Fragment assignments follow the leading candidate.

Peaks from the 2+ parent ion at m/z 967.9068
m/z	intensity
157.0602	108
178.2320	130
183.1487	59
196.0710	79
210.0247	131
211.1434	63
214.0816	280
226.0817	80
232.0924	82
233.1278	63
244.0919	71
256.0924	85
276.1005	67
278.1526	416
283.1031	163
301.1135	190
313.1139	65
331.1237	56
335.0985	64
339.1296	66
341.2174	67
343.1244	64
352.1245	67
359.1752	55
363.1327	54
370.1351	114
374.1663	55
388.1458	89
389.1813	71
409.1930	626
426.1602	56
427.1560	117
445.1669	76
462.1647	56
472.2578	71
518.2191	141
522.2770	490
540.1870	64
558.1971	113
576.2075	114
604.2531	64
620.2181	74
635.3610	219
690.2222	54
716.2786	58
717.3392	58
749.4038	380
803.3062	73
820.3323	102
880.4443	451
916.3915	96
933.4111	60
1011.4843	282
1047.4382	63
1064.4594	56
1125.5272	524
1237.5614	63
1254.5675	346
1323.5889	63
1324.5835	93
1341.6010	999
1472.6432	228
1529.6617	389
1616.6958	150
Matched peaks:
  214.0816 b3-H2O
  226.0817 internal EN-H2O
  232.0924 b3
  244.0919 internal EN
  276.1005 internal SGM
  278.1526 y2
  301.1135 b4-H2O
  313.1139 internal SEN-H2O
  331.1237 internal SEN
  359.1752 internal NML
  363.1327 internal SSGM
  388.1458 b5-H2O
  445.1669 b6-H2O
  462.1647 internal MSEN
  472.2578 internal NMLL
  576.2075 b7-H2O
  635.3610 y5
  749.4038 y6
  880.4443 y7
  1011.4843 y8
  1125.5272 y9
  1254.5675 y10
  1323.5889 y11-H2O
  1324.5835 y11-NH3
  1341.6010 y11
  1472.6432 y12
  1529.6617 y13
  1616.6958 y14
Suggested sequence: GSSSSGMSENMMNMLLMK (95%)
Modified residues: none
Elemental formula: C75H131N21O28S5
Monoisotopic mass: 1933.8076 Da
Precursor error: -4.4 ppm
Bonds covered: 12 of 17
Protein: Uncharacterized protein (A0A8W8N436)
Precursor neutral mass: 1933.799 Da
Order not shown by the fragments: G1-S3, M14-L16, M17-K18

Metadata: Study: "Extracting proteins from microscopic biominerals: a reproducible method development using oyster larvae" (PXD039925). The analysed material came from Magallana hongkongensis. Sample conditions: material: larval shell; time: larva. The digestion used trypsin. Setup: Orbitrap Fusion Lumos, HCD.